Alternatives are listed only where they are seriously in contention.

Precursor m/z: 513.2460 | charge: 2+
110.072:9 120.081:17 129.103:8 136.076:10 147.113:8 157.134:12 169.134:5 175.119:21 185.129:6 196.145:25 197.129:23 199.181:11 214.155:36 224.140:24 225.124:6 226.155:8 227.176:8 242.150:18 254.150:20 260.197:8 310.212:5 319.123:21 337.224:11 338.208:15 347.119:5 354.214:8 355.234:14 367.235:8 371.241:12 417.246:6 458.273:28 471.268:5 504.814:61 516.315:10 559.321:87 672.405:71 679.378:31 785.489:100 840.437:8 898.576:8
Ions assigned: 175.119 y1 +R | 417.246 y3 +LE | 516.315 y4 +V | 679.378 y5 +Y | 347.119 b2 +C(cam)W | 319.123 a2 | 136.076 imm Y
Top candidate: C(cam)WYVLER
Conf.: likely, 75%

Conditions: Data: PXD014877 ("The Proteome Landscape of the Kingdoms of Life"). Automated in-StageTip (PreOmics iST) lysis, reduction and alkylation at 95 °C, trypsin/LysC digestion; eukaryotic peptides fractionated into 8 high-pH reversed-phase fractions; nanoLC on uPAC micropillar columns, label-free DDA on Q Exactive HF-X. Experimental condition: organism: Gallus gallus; fraction: high-pH fraction 7. Digested with trypsin. Fragment ions were generated by HCD.